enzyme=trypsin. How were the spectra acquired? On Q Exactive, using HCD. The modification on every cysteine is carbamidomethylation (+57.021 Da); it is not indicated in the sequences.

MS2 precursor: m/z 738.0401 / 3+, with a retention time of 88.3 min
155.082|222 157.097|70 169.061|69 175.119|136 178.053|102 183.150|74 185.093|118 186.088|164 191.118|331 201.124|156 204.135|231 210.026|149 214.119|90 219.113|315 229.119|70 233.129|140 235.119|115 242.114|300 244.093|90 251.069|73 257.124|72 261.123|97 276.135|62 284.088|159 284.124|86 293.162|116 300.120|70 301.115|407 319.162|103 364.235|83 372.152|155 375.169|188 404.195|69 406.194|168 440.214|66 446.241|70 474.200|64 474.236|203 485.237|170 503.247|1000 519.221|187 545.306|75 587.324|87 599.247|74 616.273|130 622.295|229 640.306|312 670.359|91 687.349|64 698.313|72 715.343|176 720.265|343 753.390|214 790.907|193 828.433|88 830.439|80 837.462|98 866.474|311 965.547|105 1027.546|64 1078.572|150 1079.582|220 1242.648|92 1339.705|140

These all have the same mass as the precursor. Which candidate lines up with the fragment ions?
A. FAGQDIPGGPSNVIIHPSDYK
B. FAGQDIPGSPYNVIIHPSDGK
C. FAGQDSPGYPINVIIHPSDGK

Best fit: B
Matched b and y ions stand at 5 for A, 17 for B and 13 for C.

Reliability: almost certain, 99%
Peak assignments: PG internal at 155.08 | SP-CO internal at 157.10 | SP internal at 185.09 | GQ internal at 186.09 | a2 at 191.12 | DI-CO internal at 201.12 | y2 at 204.14 | NV internal at 214.12 | b2 at 219.11 | DI internal at 229.12 | PY-CO internal at 233.13 | HP internal at 235.12 | PGS internal at 242.11 | QD internal at 244.09 | AGQ internal at 257.12 | PY internal at 261.12 | b3 at 276.14 | PSD internal at 300.12 | GQD internal at 301.12 | y3 at 319.16 | IIH internal at 364.24 | AGQD internal at 372.15 | PYN internal at 375.17 | b4 at 404.20 | y4 at 406.19 | PYNV internal at 474.24 | y5-H2O at 485.24 | y5 at 503.25 | b5 at 519.22 | PYNVI internal at 587.32 | PGSPYN internal at 616.27 | y6-H2O at 622.30 | y6 at 640.31 | y12(2+) at 670.36 | y7 at 753.39 | y15(2+) at 790.91 | y8 at 866.47 | y9 at 965.55 | y10 at 1079.58 | y11 at 1242.65 | y12 at 1339.71